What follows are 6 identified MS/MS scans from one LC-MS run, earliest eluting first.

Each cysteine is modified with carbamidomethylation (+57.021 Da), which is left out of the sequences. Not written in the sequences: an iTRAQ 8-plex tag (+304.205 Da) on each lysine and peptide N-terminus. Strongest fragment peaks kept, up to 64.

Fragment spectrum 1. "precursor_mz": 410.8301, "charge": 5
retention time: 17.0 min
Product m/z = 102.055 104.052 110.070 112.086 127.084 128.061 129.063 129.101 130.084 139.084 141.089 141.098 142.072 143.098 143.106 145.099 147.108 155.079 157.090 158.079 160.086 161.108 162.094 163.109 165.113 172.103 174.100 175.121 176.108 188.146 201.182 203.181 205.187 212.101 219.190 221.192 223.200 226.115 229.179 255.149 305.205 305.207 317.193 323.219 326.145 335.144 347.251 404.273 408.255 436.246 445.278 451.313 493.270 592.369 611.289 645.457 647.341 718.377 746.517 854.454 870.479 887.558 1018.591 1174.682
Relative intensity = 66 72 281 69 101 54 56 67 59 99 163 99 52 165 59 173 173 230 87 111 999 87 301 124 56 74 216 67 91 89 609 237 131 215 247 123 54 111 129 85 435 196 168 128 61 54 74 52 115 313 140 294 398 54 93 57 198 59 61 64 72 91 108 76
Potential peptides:
#1 MGPGAASGGERPNLK (strong, 90%)
Precursor error: -5.3 ppm
Bond coverage: 6 of 14
Identified fragments:
E immonium: 102.06
M immonium: 104.05
R-NH3 immonium: 112.09
intact tag: 305.21
a1+: 408.26
b1+: 436.25
y1+: 451.31
b2+: 493.27
b4+: 647.34
b5+: 718.38
y8+: 1174.68

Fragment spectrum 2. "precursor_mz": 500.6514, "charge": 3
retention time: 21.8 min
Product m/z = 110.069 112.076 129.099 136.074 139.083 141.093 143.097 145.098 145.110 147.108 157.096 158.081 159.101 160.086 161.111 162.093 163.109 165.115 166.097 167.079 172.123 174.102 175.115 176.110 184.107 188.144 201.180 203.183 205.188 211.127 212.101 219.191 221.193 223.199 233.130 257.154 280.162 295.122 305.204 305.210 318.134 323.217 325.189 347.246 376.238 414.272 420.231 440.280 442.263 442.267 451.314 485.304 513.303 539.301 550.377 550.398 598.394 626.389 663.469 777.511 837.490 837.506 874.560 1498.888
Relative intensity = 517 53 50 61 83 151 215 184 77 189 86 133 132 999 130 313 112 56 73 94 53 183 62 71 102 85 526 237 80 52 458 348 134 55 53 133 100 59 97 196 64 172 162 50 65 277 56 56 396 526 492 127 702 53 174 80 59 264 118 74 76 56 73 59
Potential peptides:
#1 HAIPNLVK (very strong, 99%)
Precursor error: -8.1 ppm
Bond coverage: 7 of 7
Identified fragments:
H immonium: 110.07
b2++: 257.15
intact tag: 305.21
a1+: 414.27
b1+: 442.27
y1+: 451.31
a2+: 485.30
b2+: 513.30
y2+: 550.38
a3+: 598.39
b3+: 626.39
y3+: 663.47
y4+: 777.51
b5+: 837.49
y5+: 874.56

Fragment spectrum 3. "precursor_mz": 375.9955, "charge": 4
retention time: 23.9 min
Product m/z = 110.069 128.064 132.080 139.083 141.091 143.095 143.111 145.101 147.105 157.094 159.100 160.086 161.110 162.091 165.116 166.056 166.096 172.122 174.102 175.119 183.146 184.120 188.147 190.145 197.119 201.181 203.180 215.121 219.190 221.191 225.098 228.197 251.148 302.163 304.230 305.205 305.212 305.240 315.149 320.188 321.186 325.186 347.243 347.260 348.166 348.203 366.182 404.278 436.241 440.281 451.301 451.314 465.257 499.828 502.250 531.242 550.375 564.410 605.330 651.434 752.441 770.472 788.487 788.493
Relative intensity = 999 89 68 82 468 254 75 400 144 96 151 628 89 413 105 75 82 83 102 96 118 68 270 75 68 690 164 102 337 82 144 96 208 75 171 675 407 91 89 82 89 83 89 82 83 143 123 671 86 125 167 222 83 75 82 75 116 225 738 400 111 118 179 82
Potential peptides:
#1 VVPLHSLK (very strong, 99%)
Precursor error: -8.0 ppm
Bond coverage: 7 of 7
Identified fragments:
H immonium: 110.07
intact tag: 305.21
int(PLH): 348.20
b1+: 404.28
y5++: 451.30
y1+: 451.31
y6++: 499.83
y2+: 564.41
y3+: 651.43
y4-H2O+: 770.47
y4+: 788.49

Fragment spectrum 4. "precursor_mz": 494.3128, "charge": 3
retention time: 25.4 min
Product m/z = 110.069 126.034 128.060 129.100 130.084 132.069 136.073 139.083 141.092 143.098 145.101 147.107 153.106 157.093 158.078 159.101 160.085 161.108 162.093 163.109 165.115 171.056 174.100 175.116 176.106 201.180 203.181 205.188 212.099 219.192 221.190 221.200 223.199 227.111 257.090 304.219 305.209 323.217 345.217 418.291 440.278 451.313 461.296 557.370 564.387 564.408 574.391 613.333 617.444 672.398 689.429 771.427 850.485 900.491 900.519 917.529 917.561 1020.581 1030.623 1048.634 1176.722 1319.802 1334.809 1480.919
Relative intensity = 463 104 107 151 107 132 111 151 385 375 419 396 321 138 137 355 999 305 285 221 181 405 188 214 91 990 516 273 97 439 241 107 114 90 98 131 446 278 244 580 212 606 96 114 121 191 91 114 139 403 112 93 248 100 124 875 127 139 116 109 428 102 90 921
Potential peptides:
#1 IRDIDLK (strong, 95%)
Precursor error: -4.6 ppm
Bond coverage: 5 of 6
Identified fragments:
intact tag: 305.21
b3++: 345.22
b1+: 418.29
y1+: 451.31
b2-NH3+: 557.37
y2+: 564.41
b2+: 574.39
b3-NH3+: 672.40
b3+: 689.43
b5-NH3+: 900.52
b5+: 917.53
b6+: 1030.62
parent+: 1480.92

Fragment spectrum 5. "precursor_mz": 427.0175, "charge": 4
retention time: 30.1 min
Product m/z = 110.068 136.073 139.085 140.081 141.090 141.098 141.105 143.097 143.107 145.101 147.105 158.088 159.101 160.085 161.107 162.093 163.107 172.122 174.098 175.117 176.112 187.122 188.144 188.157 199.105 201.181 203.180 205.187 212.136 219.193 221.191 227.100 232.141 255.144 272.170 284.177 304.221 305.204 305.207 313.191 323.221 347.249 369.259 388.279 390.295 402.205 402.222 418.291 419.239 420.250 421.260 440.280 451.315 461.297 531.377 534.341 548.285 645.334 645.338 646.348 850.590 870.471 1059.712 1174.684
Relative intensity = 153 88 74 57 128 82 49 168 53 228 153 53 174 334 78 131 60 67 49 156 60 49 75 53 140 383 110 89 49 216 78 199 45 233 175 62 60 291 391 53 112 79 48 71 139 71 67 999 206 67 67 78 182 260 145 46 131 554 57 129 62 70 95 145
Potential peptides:
#1 IIPKPEFPR (very strong, 99%)
Precursor error: -8.1 ppm
Bond coverage: 7 of 8
Identified fragments:
y1+: 175.12
y2-NH3+: 255.14
y2+: 272.17
a1+: 390.30
b1+: 418.29
y3+: 419.24
b2+: 531.38
y4+: 548.29
y5+: 645.33
y7+: 1174.68

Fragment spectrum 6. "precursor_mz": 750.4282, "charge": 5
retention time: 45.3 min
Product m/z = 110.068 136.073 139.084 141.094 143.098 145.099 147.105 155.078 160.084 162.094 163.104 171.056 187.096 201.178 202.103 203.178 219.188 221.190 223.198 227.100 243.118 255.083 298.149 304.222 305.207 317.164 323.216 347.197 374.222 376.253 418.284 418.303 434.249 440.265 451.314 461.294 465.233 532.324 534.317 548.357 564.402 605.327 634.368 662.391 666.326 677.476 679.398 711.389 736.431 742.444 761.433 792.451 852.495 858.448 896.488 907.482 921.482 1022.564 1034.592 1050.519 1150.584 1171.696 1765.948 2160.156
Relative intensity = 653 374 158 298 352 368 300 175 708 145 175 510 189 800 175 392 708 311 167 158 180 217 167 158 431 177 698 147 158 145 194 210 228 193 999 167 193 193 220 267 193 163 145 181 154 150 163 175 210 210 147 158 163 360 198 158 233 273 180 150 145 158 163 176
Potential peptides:
#1 LFLNEDDKPHNPMVNAGAIVVTSLIK (strong, 90%)
Precursor error: -3.1 ppm
Bond coverage: 7 of 25
Identified fragments:
H immonium: 110.07
b1+: 418.30
y1+: 451.31
y2+: 564.40
y3+: 677.48
b8++: 792.45
y17++: 1034.59
b13+: 2160.16

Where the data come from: The biological source of the sample is Mus musculus. Sample details: material: cultured fibroblast cells; time: 24 h treatment; medium: DMEM with 10% fetal bovine serum; mixed in run: normal NIH-3T3 and Ras-transformed NIH-3T3 cells treated with vehicle (DMSO), geldanamycin, PU-H71 or pochoxime A. Digestion of the proteins employed trypsin. Measurements were performed with TripleTOF 5600 as the instrument.